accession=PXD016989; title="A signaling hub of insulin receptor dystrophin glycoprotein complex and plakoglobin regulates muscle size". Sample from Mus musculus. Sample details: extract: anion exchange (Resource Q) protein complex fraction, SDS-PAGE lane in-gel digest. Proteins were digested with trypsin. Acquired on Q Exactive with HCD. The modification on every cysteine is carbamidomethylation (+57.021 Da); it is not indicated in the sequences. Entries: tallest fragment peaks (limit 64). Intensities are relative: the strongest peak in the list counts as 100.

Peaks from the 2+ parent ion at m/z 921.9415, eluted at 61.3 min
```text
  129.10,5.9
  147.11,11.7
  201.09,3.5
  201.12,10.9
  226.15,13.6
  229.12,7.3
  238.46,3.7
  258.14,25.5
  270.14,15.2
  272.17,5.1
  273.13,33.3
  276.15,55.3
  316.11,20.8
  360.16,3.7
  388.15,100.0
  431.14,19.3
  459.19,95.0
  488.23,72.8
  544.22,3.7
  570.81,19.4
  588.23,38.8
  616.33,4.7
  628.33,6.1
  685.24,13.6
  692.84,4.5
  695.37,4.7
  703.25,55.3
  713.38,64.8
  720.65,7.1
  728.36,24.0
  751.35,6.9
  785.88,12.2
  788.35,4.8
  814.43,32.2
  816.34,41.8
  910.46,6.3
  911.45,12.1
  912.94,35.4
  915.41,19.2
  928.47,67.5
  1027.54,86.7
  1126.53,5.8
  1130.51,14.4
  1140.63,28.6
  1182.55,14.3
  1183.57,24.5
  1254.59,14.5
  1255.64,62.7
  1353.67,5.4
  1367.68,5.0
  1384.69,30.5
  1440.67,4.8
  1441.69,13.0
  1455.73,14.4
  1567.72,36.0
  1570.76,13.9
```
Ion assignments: 388.15 (b3); 459.19 (b4); 1027.54 (y9); 488.23 (y4); 928.47 (y8); 713.38 (y6); 1255.64 (y11); 276.15 (y2); 703.25 (b6); 816.34 (b7); 588.23 (b5); 1567.72 (b14); 912.94 (p-H2O²⁺); 273.13 (b2); 814.43 (y7); 1384.69 (y12); 1140.63 (y10); 258.14 (y2-H2O); 728.36 (y13²⁺); 316.11 (internal-DAE); 570.81 (y10²⁺); 431.14 (internal-DAED); 915.41 (b8); 1130.51 (b10); 1455.73 (y13); 1570.76 (y14); 226.15 (internal-PK); 685.24 (b6-H2O); 785.88 (y14²⁺); 911.45 (y8-NH3); 147.11 (y1); 201.12 (internal-LD-CO); 229.12 (internal-LD); 910.46 (y8-H2O); 628.33 (y11²⁺); 129.10 (y1-H2O); 1367.68 (y12-NH3); 788.35 (a7); 695.37 (y6-H2O); 616.33 (y5); 692.84 (y12²⁺); 360.16 (a3); 201.09 (internal-AE)
Call: (+27.99)-MLDAEDIVNTPKPDEK
Probability correct: 90%
Alternatives: none close
Elemental formula: C78H127N19O30S
Monoisotopic mass: 1841.8717 Da
Mass error: -1.8 ppm
Intensity explained: 91%
Backbone bonds with an ion: 13 of 15
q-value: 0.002
Protein match: Alpha-actinin-3 (Actn3, O88990)
Protein's organism: Mus musculus
Residues the ladder does not order: M1-L2, P13-D14